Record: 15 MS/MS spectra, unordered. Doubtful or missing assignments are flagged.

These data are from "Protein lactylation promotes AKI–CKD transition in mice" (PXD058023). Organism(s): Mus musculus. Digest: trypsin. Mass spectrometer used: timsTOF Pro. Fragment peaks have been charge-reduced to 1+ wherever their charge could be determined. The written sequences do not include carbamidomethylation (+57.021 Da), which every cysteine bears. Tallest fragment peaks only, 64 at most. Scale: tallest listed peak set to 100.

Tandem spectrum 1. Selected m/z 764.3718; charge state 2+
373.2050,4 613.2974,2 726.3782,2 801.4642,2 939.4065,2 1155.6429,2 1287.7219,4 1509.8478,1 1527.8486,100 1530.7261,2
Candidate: ASILGFACK(hib)M(ox)GDR - 30%
Peak annotations:
373.2050,4[?] 613.2974,2[?] 726.3782,2[?] 801.4642,2[?] 939.4065,2[y7] 1155.6429,2[?] 1287.7219,4[?] 1509.8478,1[?] 1527.8486,100[?] 1530.7261,2[?]

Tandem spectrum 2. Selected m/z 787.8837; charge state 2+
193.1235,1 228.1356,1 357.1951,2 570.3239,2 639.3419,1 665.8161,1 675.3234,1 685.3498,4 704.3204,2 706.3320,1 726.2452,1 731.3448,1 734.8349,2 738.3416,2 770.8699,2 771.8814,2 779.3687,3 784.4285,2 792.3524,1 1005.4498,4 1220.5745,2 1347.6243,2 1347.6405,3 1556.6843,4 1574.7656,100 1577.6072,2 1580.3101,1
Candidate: VQQK(hib)DVSDEDVAR - 85%
PTMs: hydroxyisobutyrylation on K4
Protein: Vacuolar protein sorting-associated protein 16 homolog (Vps16, G3X8X7)
Peak annotations:
193.1235,1[?] 228.1356,1[b2] 357.1951,2[?] 570.3239,2[b4] 639.3419,1[?] 665.8161,1[y11-NH3^2+] 675.3234,1[?] 685.3498,4[b5] 704.3204,2[y6] 706.3320,1[?] 726.2452,1[?] 731.3448,1[?] 734.8349,2[?] 738.3416,2[y12^2+] 770.8699,2[?] 771.8814,2[?] 779.3687,3[parent-NH3^2+] 784.4285,2[b6] 792.3524,1[?] 1005.4498,4[y9] 1220.5745,2[?] 1347.6243,2[?] 1347.6405,3[y11] 1556.6843,4[?] 1574.7656,100[parent] 1577.6072,2[?] 1580.3101,1[?]

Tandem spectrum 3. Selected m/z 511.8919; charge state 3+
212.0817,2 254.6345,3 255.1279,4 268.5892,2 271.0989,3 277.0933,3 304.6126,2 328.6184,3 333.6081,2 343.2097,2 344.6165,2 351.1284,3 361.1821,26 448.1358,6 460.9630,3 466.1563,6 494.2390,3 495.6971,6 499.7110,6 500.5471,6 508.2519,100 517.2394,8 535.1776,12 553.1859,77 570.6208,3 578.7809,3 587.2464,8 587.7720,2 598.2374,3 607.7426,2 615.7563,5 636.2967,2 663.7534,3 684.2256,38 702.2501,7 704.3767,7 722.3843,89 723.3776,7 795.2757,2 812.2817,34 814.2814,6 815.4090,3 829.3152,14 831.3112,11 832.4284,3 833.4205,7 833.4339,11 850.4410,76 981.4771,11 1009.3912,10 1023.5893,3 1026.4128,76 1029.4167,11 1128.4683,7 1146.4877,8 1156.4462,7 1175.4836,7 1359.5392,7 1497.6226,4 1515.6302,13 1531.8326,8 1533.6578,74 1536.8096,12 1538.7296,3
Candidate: no reliable match

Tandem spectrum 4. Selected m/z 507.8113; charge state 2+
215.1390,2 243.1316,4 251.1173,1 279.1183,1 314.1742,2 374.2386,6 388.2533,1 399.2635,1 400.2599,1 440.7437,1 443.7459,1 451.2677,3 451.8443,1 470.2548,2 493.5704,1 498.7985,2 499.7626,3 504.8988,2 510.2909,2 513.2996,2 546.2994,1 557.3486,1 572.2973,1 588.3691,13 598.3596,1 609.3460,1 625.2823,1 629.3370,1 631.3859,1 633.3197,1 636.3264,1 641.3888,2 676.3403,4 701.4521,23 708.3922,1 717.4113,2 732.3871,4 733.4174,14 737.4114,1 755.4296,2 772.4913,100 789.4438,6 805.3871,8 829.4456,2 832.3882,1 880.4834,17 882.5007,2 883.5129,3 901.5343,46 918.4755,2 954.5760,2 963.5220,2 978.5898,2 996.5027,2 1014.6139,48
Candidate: IEALK(hib)NLK - 90%
PTMs: hydroxyisobutyrylation on K5
Protein: Platelet glycoprotein 4 (Cd36, Q08857)
Peak annotations:
215.1390,2[a2] 243.1316,4[b2] 251.1173,1[?] 279.1183,1[?] 314.1742,2[b3] 374.2386,6[y3] 388.2533,1[?] 399.2635,1[?] 400.2599,1[?] 440.7437,1[?] 443.7459,1[?] 451.2677,3[y7^2+] 451.8443,1[?] 470.2548,2[?] 493.5704,1[?] 498.7985,2[parent-H2O^2+] 499.7626,3[?] 504.8988,2[?] 510.2909,2[?] 513.2996,2[int(ALK(hib)N)] 546.2994,1[?] 557.3486,1[?] 572.2973,1[?] 588.3691,13[y4] 598.3596,1[?] 609.3460,1[?] 625.2823,1[?] 629.3370,1[?] 631.3859,1[?] 633.3197,1[?] 636.3264,1[?] 641.3888,2[b5] 676.3403,4[?] 701.4521,23[y5] 708.3922,1[?] 717.4113,2[?] 732.3871,4[?] 733.4174,14[?] 737.4114,1[b6-H2O] 755.4296,2[b6] 772.4913,100[y6] 789.4438,6[?] 805.3871,8[?] 829.4456,2[?] 832.3882,1[?] 880.4834,17[?] 882.5007,2[?] 883.5129,3[y7-H2O] 901.5343,46[y7] 918.4755,2[?] 954.5760,2[?] 963.5220,2[?] 978.5898,2[?] 996.5027,2[?] 1014.6139,48[parent]

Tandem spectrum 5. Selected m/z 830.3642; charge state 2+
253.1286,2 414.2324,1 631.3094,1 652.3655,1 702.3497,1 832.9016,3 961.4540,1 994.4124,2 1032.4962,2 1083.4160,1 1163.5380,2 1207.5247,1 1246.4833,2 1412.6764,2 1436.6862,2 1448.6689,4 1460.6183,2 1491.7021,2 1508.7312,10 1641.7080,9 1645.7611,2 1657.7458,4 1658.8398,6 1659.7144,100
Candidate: AQK(hib)YDDSFDDVDR - 40%
Peak annotations:
253.1286,2[?] 414.2324,1[b3] 631.3094,1[?] 652.3655,1[?] 702.3497,1[?] 832.9016,3[?] 961.4540,1[?] 994.4124,2[?] 1032.4962,2[?] 1083.4160,1[y9] 1163.5380,2[?] 1207.5247,1[?] 1246.4833,2[y10] 1412.6764,2[?] 1436.6862,2[?] 1448.6689,4[?] 1460.6183,2[y11] 1491.7021,2[?] 1508.7312,10[?] 1641.7080,9[?] 1645.7611,2[?] 1657.7458,4[?] 1658.8398,6[?] 1659.7144,100[parent]

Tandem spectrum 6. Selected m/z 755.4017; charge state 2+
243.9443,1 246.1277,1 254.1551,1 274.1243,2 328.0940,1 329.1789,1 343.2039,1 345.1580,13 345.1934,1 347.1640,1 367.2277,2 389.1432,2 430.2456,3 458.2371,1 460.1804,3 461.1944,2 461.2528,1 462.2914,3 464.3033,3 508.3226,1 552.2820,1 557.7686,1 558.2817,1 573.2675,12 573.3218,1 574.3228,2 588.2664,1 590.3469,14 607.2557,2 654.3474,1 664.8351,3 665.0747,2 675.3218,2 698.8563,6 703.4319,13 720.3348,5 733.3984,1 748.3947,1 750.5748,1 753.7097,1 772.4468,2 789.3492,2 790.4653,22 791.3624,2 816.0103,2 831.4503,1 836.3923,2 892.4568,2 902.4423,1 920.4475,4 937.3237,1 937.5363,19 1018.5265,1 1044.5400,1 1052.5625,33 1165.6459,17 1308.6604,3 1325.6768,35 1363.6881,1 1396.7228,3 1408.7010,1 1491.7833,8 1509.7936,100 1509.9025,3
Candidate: IACLDFSLQK(hib)TK - 90%
PTMs: hydroxyisobutyrylation on K10
Protein: T-complex protein 1 subunit alpha (Tcp1, P11983)
Peak annotations:
243.9443,1[?] 246.1277,1[?] 254.1551,1[?] 274.1243,2[?] 328.0940,1[?] 329.1789,1[int(SLQ)] 343.2039,1[?] 345.1580,13[b3] 345.1934,1[?] 347.1640,1[?] 367.2277,2[?] 389.1432,2[?] 430.2456,3[a4] 458.2371,1[b4] 460.1804,3[?] 461.1944,2[?] 461.2528,1[?] 462.2914,3[y3] 464.3033,3[?] 508.3226,1[?] 552.2820,1[?] 557.7686,1[?] 558.2817,1[?] 573.2675,12[b5] 573.3218,1[y4-NH3] 574.3228,2[y9-H2O^2+] 588.2664,1[?] 590.3469,14[y4] 607.2557,2[?] 654.3474,1[y10-H2O^2+] 664.8351,3[?] 665.0747,2[?] 675.3218,2[?] 698.8563,6[y11^2+] 703.4319,13[y5] 720.3348,5[b6] 733.3984,1[?] 748.3947,1[?] 750.5748,1[?] 753.7097,1[?] 772.4468,2[y6-H2O] 789.3492,2[b7-H2O] 790.4653,22[y6] 791.3624,2[?] 816.0103,2[?] 831.4503,1[?] 836.3923,2[?] 892.4568,2[a8] 902.4423,1[b8-H2O] 920.4475,4[b8] 937.3237,1[?] 937.5363,19[y7] 1018.5265,1[?] 1044.5400,1[?] 1052.5625,33[y8] 1165.6459,17[y9] 1308.6604,3[y10-NH3] 1325.6768,35[y10] 1363.6881,1[b11] 1396.7228,3[y11] 1408.7010,1[?] 1491.7833,8[?] 1509.7936,100[parent] 1509.9025,3[?]

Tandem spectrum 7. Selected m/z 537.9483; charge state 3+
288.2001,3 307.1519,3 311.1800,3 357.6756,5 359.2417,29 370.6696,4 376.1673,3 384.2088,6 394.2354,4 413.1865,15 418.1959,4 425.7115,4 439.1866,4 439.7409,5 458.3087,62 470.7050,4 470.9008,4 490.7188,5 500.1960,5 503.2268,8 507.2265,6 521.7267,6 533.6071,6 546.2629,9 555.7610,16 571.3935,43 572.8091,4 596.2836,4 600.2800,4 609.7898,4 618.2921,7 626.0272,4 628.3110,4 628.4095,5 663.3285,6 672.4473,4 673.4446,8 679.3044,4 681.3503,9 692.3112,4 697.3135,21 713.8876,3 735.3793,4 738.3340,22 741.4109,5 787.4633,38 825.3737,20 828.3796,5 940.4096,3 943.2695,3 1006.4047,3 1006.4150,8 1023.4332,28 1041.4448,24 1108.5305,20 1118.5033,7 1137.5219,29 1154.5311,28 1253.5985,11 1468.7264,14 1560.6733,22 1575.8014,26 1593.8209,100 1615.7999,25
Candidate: DTHEK(hib)QDTLVALR - 90%
PTMs: hydroxyisobutyrylation on K5
Protein: RUN and FYVE domain-containing protein 1 (Rufy1, Q8BIJ7)
Peak annotations:
288.2001,3[y2] 307.1519,3[?] 311.1800,3[?] 357.6756,5[?] 359.2417,29[y3] 370.6696,4[?] 376.1673,3[?] 384.2088,6[?] 394.2354,4[y7^2+] 413.1865,15[b6^2+] 418.1959,4[?] 425.7115,4[?] 439.1866,4[?] 439.7409,5[?] 458.3087,62[y4] 470.7050,4[b7^2+] 470.9008,4[?] 490.7188,5[?] 500.1960,5[?] 503.2268,8[?] 507.2265,6[?] 521.7267,6[?] 533.6071,6[?] 546.2629,9[?] 555.7610,16[?] 571.3935,43[y5] 572.8091,4[?] 596.2836,4[?] 600.2800,4[?] 609.7898,4[?] 618.2921,7[b10-H2O^2+] 626.0272,4[?] 628.3110,4[?] 628.4095,5[?] 663.3285,6[?] 672.4473,4[y6] 673.4446,8[?] 679.3044,4[b5-H2O] 681.3503,9[?] 692.3112,4[?] 697.3135,21[b5] 713.8876,3[?] 735.3793,4[?] 738.3340,22[?] 741.4109,5[?] 787.4633,38[y7] 825.3737,20[b6] 828.3796,5[?] 940.4096,3[b7] 943.2695,3[?] 1006.4047,3[?] 1006.4150,8[?] 1023.4332,28[b8-H2O] 1041.4448,24[b8] 1108.5305,20[?] 1118.5033,7[?] 1137.5219,29[b9-NH3] 1154.5311,28[b9] 1253.5985,11[b10] 1468.7264,14[?] 1560.6733,22[?] 1575.8014,26[?] 1593.8209,100[?] 1615.7999,25[?]

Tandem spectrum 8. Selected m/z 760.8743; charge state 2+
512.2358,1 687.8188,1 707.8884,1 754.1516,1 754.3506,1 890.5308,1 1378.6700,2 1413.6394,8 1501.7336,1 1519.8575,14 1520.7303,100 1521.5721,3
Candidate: AACHLK(hib)LEDYSK - 35%
Peak annotations:
512.2358,1[y4] 687.8188,1[b11^2+] 707.8884,1[?] 754.1516,1[?] 754.3506,1[y6] 890.5308,1[?] 1378.6700,2[y10] 1413.6394,8[?] 1501.7336,1[?] 1519.8575,14[?] 1520.7303,100[?] 1521.5721,3[?]

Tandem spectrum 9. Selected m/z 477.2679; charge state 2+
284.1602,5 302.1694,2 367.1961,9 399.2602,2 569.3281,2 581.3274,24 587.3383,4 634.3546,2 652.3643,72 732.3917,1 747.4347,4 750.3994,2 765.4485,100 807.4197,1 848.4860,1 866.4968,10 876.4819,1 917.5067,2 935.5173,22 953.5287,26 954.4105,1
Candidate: STLAK(hib)YGK - 90%
PTMs: hydroxyisobutyrylation on K5
Protein: Peroxisomal trans-2-enoyl-CoA reductase (Pecr, Q99MZ7)
Peak annotations:
284.1602,5[b3-H2O] 302.1694,2[b3] 367.1961,9[y3] 399.2602,2[int(LAK(hib))] 569.3281,2[b5-H2O] 581.3274,24[y4] 587.3383,4[b5] 634.3546,2[?] 652.3643,72[y5] 732.3917,1[b6-H2O] 747.4347,4[?] 750.3994,2[b6] 765.4485,100[y6] 807.4197,1[b7] 848.4860,1[y7-H2O] 866.4968,10[y7] 876.4819,1[?] 917.5067,2[?] 935.5173,22[?] 953.5287,26[parent] 954.4105,1[?]

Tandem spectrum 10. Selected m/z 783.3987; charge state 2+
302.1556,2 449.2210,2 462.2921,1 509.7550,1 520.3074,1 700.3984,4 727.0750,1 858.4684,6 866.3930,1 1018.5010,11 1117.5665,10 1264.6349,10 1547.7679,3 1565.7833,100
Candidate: GMIFVCSATHK(hib)TK - 85%
PTMs: hydroxyisobutyrylation on K11
Protein: Splicing factor 3B subunit 3 (Sf3b3, Q921M3)
Peak annotations:
302.1556,2[b3] 449.2210,2[b4] 462.2921,1[y3] 509.7550,1[y8^2+] 520.3074,1[?] 700.3984,4[y5] 727.0750,1[?] 858.4684,6[y7] 866.3930,1[b8] 1018.5010,11[y8] 1117.5665,10[y9] 1264.6349,10[y10] 1547.7679,3[?] 1565.7833,100[parent]

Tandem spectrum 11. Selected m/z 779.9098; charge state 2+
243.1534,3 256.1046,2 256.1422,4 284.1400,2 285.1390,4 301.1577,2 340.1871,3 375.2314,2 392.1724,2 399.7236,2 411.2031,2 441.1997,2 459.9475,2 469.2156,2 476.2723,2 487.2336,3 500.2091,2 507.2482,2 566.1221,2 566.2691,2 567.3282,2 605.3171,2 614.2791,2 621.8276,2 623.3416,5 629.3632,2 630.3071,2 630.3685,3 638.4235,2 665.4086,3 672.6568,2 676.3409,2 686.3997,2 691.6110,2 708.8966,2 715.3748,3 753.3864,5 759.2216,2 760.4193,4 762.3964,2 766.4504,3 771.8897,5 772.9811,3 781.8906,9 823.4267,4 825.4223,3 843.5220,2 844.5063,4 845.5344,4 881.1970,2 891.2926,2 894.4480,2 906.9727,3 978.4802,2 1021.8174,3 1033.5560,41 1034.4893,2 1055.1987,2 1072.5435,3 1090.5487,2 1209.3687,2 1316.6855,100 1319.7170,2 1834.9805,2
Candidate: ELPWPLAFEKDK(hib) - 70% or ELPWPLAFEK(hib)DK - 20%
Localization is not certain.
Peak annotations (best match):
243.1534,3[?] 256.1046,2[?] 256.1422,4[?] 284.1400,2[int(PW)] 285.1390,4[?] 301.1577,2[?] 340.1871,3[b3] 375.2314,2[?] 392.1724,2[?] 399.7236,2[?] 411.2031,2[?] 441.1997,2[?] 459.9475,2[?] 469.2156,2[?] 476.2723,2[y3] 487.2336,3[?] 500.2091,2[?] 507.2482,2[?] 566.1221,2[?] 566.2691,2[?] 567.3282,2[?] 605.3171,2[y4] 614.2791,2[?] 621.8276,2[?] 623.3416,5[?] 629.3632,2[?] 630.3071,2[?] 630.3685,3[?] 638.4235,2[?] 665.4086,3[?] 672.6568,2[?] 676.3409,2[?] 686.3997,2[?] 691.6110,2[?] 708.8966,2[?] 715.3748,3[?] 753.3864,5[?] 759.2216,2[?] 760.4193,4[?] 762.3964,2[?] 766.4504,3[?] 771.8897,5[?] 772.9811,3[?] 781.8906,9[?] 823.4267,4[y6] 825.4223,3[?] 843.5220,2[?] 844.5063,4[?] 845.5344,4[?] 881.1970,2[?] 891.2926,2[?] 894.4480,2[?] 906.9727,3[?] 978.4802,2[?] 1021.8174,3[?] 1033.5560,41[y8] 1034.4893,2[?] 1055.1987,2[?] 1072.5435,3[?] 1090.5487,2[?] 1209.3687,2[?] 1316.6855,100[y10] 1319.7170,2[?] 1834.9805,2[?]

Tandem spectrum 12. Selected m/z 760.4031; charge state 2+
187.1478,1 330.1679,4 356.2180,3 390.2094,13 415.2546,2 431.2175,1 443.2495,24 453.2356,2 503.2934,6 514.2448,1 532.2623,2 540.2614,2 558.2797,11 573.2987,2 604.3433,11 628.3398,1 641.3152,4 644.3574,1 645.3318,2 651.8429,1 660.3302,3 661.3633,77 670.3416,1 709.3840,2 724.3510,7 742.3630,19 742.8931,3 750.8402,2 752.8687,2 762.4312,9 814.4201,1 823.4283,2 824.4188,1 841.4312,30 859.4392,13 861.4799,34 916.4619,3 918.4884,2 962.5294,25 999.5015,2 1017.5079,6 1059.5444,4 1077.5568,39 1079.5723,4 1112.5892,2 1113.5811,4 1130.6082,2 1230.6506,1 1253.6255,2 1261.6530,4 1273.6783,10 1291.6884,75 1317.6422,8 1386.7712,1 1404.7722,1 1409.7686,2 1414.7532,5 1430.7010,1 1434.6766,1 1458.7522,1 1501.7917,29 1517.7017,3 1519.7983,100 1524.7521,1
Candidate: DIK(hib)DTTVGTLSQR - 90%
PTMs: hydroxyisobutyrylation on K3
Protein: 26S proteasome non-ATPase regulatory subunit 7 (Psmd7, P26516)
Peak annotations:
187.1478,1[?] 330.1679,4[int(K(hib)D)] 356.2180,3[?] 390.2094,13[y3] 415.2546,2[a3] 431.2175,1[int(K(hib)DT)] 443.2495,24[b3] 453.2356,2[?] 503.2934,6[y4] 514.2448,1[?] 532.2623,2[int(K(hib)DTT)] 540.2614,2[b4-H2O] 558.2797,11[b4] 573.2987,2[?] 604.3433,11[y5] 628.3398,1[?] 641.3152,4[b5-H2O] 644.3574,1[?] 645.3318,2[?] 651.8429,1[?] 660.3302,3[?] 661.3633,77[y6] 670.3416,1[?] 709.3840,2[?] 724.3510,7[?] 742.3630,19[b6-H2O] 742.8931,3[?] 750.8402,2[?] 752.8687,2[?] 762.4312,9[?] 814.4201,1[?] 823.4283,2[?] 824.4188,1[?] 841.4312,30[b7-H2O] 859.4392,13[b7] 861.4799,34[y8] 916.4619,3[b8] 918.4884,2[?] 962.5294,25[y9] 999.5015,2[b9-H2O] 1017.5079,6[b9] 1059.5444,4[y10-H2O] 1077.5568,39[y10] 1079.5723,4[?] 1112.5892,2[b10-H2O] 1113.5811,4[b10-NH3] 1130.6082,2[b10] 1230.6506,1[?] 1253.6255,2[?] 1261.6530,4[?] 1273.6783,10[y11-H2O] 1291.6884,75[y11] 1317.6422,8[?] 1386.7712,1[y12-H2O] 1404.7722,1[y12] 1409.7686,2[?] 1414.7532,5[?] 1430.7010,1[?] 1434.6766,1[?] 1458.7522,1[?] 1501.7917,29[?] 1517.7017,3[?] 1519.7983,100[parent] 1524.7521,1[?]

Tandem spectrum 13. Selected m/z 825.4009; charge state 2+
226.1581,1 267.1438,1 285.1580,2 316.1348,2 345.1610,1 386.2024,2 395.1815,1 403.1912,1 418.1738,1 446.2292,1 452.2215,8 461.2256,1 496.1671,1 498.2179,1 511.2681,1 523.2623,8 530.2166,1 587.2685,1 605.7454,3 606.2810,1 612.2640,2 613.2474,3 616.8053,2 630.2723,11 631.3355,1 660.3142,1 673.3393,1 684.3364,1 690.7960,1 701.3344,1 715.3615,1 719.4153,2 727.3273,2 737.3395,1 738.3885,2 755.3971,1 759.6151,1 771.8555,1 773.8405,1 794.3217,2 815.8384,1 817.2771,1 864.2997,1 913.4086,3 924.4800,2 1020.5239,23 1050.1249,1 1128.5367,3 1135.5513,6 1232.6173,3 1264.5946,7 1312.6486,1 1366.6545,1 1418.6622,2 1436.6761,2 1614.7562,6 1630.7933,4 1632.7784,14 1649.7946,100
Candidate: VNATEDPWK(hib)ANYR - 90%
PTMs: hydroxyisobutyrylation on K9
Protein: S-formylglutathione hydrolase (Esd, Q9R0P3)
Peak annotations:
226.1581,1[?] 267.1438,1[b3-H2O] 285.1580,2[b3] 316.1348,2[?] 345.1610,1[?] 386.2024,2[b4] 395.1815,1[?] 403.1912,1[?] 418.1738,1[?] 446.2292,1[?] 452.2215,8[y3] 461.2256,1[?] 496.1671,1[?] 498.2179,1[b5-NH3] 511.2681,1[?] 523.2623,8[y4] 530.2166,1[?] 587.2685,1[?] 605.7454,3[?] 606.2810,1[?] 612.2640,2[b6-H2O] 613.2474,3[b6-NH3] 616.8053,2[?] 630.2723,11[b6] 631.3355,1[?] 660.3142,1[?] 673.3393,1[?] 684.3364,1[?] 690.7960,1[?] 701.3344,1[?] 715.3615,1[?] 719.4153,2[?] 727.3273,2[b7] 737.3395,1[?] 738.3885,2[?] 755.3971,1[?] 759.6151,1[?] 771.8555,1[?] 773.8405,1[?] 794.3217,2[?] 815.8384,1[?] 817.2771,1[?] 864.2997,1[?] 913.4086,3[b8] 924.4800,2[?] 1020.5239,23[y7] 1050.1249,1[?] 1128.5367,3[?] 1135.5513,6[y8] 1232.6173,3[?] 1264.5946,7[y9] 1312.6486,1[?] 1366.6545,1[?] 1418.6622,2[y11-H2O] 1436.6761,2[y11] 1614.7562,6[?] 1630.7933,4[?] 1632.7784,14[?] 1649.7946,100[parent]

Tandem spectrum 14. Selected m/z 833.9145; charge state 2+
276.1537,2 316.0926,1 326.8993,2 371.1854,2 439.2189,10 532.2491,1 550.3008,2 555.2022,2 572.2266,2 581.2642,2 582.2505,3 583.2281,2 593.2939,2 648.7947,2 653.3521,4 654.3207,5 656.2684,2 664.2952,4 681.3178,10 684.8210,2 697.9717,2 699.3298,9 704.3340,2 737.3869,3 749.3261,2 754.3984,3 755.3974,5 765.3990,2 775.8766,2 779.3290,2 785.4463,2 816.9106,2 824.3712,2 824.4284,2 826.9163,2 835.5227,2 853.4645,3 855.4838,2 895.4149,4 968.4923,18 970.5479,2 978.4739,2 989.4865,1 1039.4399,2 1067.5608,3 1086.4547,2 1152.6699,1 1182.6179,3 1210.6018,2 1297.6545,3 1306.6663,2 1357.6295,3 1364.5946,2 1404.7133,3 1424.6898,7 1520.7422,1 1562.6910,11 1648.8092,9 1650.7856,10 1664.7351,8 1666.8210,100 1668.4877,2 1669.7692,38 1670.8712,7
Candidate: ELQDNVDVTK(hib)YEK - 90%
PTMs: hydroxyisobutyrylation on K10
Protein: Solute carrier organic anion transporter family member 1A1 (Slco1a1, Q9QXZ6)
Peak annotations:
276.1537,2[y2] 316.0926,1[?] 326.8993,2[?] 371.1854,2[?] 439.2189,10[y3] 532.2491,1[?] 550.3008,2[?] 555.2022,2[?] 572.2266,2[?] 581.2642,2[?] 582.2505,3[b5-H2O] 583.2281,2[?] 593.2939,2[?] 648.7947,2[?] 653.3521,4[y4] 654.3207,5[?] 656.2684,2[?] 664.2952,4[?] 681.3178,10[b6-H2O] 684.8210,2[?] 697.9717,2[?] 699.3298,9[b6] 704.3340,2[y11-NH3^2+] 737.3869,3[?] 749.3261,2[?] 754.3984,3[y5] 755.3974,5[?] 765.3990,2[?] 775.8766,2[?] 779.3290,2[?] 785.4463,2[?] 816.9106,2[?] 824.3712,2[?] 824.4284,2[?] 826.9163,2[?] 835.5227,2[?] 853.4645,3[y6] 855.4838,2[?] 895.4149,4[b8-H2O] 968.4923,18[y7] 970.5479,2[?] 978.4739,2[?] 989.4865,1[?] 1039.4399,2[?] 1067.5608,3[y8] 1086.4547,2[?] 1152.6699,1[?] 1182.6179,3[?] 1210.6018,2[b10-H2O] 1297.6545,3[?] 1306.6663,2[?] 1357.6295,3[?] 1364.5946,2[?] 1404.7133,3[?] 1424.6898,7[y11] 1520.7422,1[y12-NH3] 1562.6910,11[?] 1648.8092,9[?] 1650.7856,10[?] 1664.7351,8[?] 1666.8210,100[parent] 1668.4877,2[?] 1669.7692,38[?] 1670.8712,7[?]

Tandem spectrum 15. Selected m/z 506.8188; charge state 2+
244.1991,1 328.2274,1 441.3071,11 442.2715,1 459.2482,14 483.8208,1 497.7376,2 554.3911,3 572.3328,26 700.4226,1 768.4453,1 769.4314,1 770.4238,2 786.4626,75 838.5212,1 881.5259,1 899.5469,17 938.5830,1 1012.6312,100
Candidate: LIK(hib)IFHR - 90%
PTMs: hydroxyisobutyrylation on K3
Protein: Phosphatidylinositol 3-kinase regulatory subunit alpha (Pik3r1, P26450)
Peak annotations:
244.1991,1[?] 328.2274,1[?] 441.3071,11[b3] 442.2715,1[?] 459.2482,14[y3] 483.8208,1[?] 497.7376,2[?] 554.3911,3[b4] 572.3328,26[y4] 700.4226,1[?] 768.4453,1[?] 769.4314,1[y5-NH3] 770.4238,2[?] 786.4626,75[y5] 838.5212,1[b6] 881.5259,1[?] 899.5469,17[y6] 938.5830,1[?] 1012.6312,100[parent]